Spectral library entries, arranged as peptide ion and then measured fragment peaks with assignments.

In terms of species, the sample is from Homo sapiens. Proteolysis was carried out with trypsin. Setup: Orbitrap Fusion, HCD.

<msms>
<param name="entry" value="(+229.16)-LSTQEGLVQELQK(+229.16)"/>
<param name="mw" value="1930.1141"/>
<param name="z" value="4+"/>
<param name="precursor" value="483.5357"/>
<masses>120.080 136.076 143.117 153.065 158.092 171.113 175.119 187.071 197.128 213.086 226.265 227.103 228.133 230.114 230.169 240.098 241.081 243.665 244.157 248.158 256.673 258.109 300.156 315.259 343.254 357.176 376.275 383.193 409.246 412.276 418.251 428.756 430.286 433.296 473.329 486.321 487.307 490.322 497.291 503.337 504.333 505.253 513.321 529.849 530.343 531.334 548.360 586.383 617.417 644.400 645.380 659.387 728.452 746.459 788.437 808.446 809.450 828.431 845.455 857.495 874.519 941.506 958.536 1057.616</masses>
<heights>0.353 0.184 0.057 0.054 0.067 0.080 0.204 0.089 0.058 0.058 0.324 0.084 0.177 0.054 0.755 0.111 0.233 0.079 0.113 0.081 0.091 0.174 0.065 0.177 0.395 0.056 1.000 0.053 0.105 0.148 0.073 0.079 0.305 0.064 0.179 0.058 0.444 0.134 0.158 0.111 0.983 0.071 0.273 0.079 0.070 0.366 0.204 0.109 0.249 0.151 0.157 0.225 0.054 0.203 0.063 0.145 0.233 0.091 0.382 0.056 0.083 0.070 0.237 0.054</heights>
<ann>"" "" "internal GL-CO" "" "" "internal GL" "" "internal EG" "" "" "" "" "internal VQ" "internal TQ" "whole tag" "internal QE-H2O" "" "" "y2-NH3²⁺" "" "" "internal QE" "internal EGL" "a1" "b1" "internal VQE" "y1" "" "" "b2-H2O" "" "y5-H2O²⁺" "b2" "" "" "y2-H2O" "" "" "" "a3" "y2" "" "b3-H2O" "" "" "b3" "" "" "y3" "" "" "b4" "y4-H2O" "y4" "b5" "" "" "b6-NH3" "b6" "y5-NH3" "y5" "b7-NH3" "b7" "b8"</ann>
</msms>
ID confidence: very high

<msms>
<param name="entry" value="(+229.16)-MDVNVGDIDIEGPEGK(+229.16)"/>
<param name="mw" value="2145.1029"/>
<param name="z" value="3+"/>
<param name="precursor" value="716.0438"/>
<masses>155.081 173.055 199.108 201.123 214.118 215.139 226.256 226.287 227.103 229.118 230.170 243.133 266.114 272.124 284.124 286.140 321.194 330.200 333.215 344.142 345.181 358.711 361.210 372.202 376.275 383.156 394.710 401.166 404.250 414.709 433.297 472.226 475.231 476.238 500.234 544.330 547.307 562.339 574.302 575.305 586.279 602.298 659.392 661.358 687.384 688.351 689.348 698.404 760.418 788.416 827.443 828.436 845.451 943.447 944.436 958.540 959.477 960.465 1073.552 1171.550 1187.572 1188.577 1301.656 1487.726</masses>
<heights>0.113 0.047 0.082 0.296 0.024 0.034 0.079 0.049 0.116 0.206 0.261 0.041 0.044 0.094 0.054 0.043 0.041 0.342 0.024 0.053 0.033 0.037 0.083 0.102 0.163 0.025 0.045 0.074 0.030 0.026 0.796 0.054 0.032 0.461 0.037 0.129 0.036 0.378 0.027 0.239 0.029 0.036 0.543 0.082 0.033 0.049 1.000 0.027 0.105 0.344 0.151 0.063 0.429 0.079 0.035 0.052 0.037 0.920 0.157 0.043 0.027 0.572 0.036 0.027</heights>
<ann>"internal GP" "internal GD" "internal PE-CO" "internal DI-CO" "internal VN" "internal IE-CO" "" "" "internal PE" "internal DI" "whole tag" "internal IE" "internal EGP-H2O" "internal VGD" "internal EGP" "internal GDI" "y4-H2O²⁺" "y4²⁺" "a1" "internal DID" "" "y5²⁺" "b1" "" "y1" "" "" "internal GDID" "" "" "y2" "" "" "b2" "" "y3-H2O" "a3" "y3" "" "b3" "" "" "y4" "a4" "" "" "b4" "y5-H2O" "a5" "b5" "" "y6-NH3" "" "" "" "y7" "" "b7" "b8" "b9-NH3" "" "b9" "b10" "b12"</ann>
</msms>
ID confidence: very high